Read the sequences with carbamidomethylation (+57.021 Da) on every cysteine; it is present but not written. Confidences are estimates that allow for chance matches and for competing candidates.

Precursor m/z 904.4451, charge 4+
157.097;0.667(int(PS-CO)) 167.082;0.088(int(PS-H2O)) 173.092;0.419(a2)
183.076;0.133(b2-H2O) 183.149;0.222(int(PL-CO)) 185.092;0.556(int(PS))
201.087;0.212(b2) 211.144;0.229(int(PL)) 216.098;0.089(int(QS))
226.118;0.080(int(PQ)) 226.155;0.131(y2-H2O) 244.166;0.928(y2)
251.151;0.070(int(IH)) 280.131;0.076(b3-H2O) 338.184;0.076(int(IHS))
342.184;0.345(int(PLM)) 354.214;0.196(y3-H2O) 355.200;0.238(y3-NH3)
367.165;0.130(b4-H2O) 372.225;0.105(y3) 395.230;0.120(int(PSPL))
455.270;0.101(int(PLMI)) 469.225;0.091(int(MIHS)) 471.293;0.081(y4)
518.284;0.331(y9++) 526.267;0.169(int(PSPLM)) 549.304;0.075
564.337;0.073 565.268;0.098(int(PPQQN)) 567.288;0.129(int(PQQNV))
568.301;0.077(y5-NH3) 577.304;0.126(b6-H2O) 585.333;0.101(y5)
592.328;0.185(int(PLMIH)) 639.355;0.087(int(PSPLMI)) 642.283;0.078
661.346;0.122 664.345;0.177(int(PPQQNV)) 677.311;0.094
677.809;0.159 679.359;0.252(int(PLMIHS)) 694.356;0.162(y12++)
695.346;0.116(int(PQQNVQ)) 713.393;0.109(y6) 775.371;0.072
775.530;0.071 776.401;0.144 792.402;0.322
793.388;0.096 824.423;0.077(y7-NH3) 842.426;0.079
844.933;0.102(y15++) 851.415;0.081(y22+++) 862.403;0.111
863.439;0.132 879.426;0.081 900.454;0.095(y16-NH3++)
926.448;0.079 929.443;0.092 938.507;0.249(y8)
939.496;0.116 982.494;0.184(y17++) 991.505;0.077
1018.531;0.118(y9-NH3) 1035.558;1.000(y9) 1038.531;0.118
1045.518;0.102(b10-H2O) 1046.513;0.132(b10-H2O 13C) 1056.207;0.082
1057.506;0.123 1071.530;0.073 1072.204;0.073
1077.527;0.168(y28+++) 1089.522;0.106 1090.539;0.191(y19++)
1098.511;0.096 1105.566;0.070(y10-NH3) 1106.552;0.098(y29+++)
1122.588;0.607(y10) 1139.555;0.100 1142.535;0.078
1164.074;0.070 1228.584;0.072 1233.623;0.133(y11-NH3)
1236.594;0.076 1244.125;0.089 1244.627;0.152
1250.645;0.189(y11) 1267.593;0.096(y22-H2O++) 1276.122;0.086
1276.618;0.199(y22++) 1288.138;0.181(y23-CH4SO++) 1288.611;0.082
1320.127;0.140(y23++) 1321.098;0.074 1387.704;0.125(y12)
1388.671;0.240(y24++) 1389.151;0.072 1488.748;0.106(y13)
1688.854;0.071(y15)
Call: EAPSPLMIHSPQM[+15.9949]SQ[+0.9840]FQSLTHQSPPQQNVQPK 0.50 or EAPSPLMIHSPQM[+15.9949]SQFQSLTHQSPPQQNVQPK with an M+1 precursor 0.40 or EAPSPLMIHSPQM[+15.9949]SQFQ[+0.9840]SLTHQSPPQQNVQPK 0.05
Protein match: Bromodomain-containing protein 4 (BRD4, O60885)
Species: Homo sapiens
Neutral mass: 3613.751 Da

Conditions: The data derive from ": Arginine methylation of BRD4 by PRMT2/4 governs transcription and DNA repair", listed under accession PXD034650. Organism: Homo sapiens. Experimental condition: strain: HEK293T; material: Myc-BRD4 immunoprecipitate gel band; genotype: overexpression of Myc-BRD4. Peptides were produced with trypsin as the protease. Which instrument and fragmentation? Orbitrap Fusion Lumos and HCD.